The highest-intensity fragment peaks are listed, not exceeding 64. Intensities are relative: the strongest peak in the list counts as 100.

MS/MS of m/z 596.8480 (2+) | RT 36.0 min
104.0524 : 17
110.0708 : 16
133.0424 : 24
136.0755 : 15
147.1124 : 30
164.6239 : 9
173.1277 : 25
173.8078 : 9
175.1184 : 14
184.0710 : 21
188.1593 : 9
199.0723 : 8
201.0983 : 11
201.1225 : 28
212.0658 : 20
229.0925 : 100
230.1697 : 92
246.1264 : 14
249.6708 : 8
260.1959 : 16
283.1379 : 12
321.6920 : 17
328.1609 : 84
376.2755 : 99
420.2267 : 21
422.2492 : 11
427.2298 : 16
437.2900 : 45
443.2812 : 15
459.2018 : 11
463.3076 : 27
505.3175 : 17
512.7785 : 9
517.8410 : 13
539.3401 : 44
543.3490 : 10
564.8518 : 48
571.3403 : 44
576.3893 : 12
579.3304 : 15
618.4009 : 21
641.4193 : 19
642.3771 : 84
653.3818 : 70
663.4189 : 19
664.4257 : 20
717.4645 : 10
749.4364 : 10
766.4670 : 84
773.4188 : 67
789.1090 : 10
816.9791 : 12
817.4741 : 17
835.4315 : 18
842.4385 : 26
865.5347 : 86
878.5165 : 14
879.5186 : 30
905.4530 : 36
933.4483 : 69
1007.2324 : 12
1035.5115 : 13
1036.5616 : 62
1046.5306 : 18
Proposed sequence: NNVVINYK[+229.1629], probability 0.99
Formula: C51[13C]4H90N13[15N]O15; Precursor mass error: -0.0 ppm; Cleavages seen: 6 of 7; Protein's organism: Felis catus; Neutral mass: 1191.681 Da; Order taken from the database: none
Ions assigned:
136.08: imm Y
201.10: a2
212.07: b2-NH3
229.09: b2
230.17: tag ion
328.16: b3
376.28: y1
427.23: b4
539.34: y2
653.38: y3
749.44: y4-NH3
766.47: y4
865.53: y5

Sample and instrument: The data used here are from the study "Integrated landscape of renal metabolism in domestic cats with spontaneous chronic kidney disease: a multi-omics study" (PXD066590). The specimen is from Felis catus. Recorded for this sample: material: kidney cortex. Digestion enzyme: trypsin. Acquired on Orbitrap Fusion Lumos.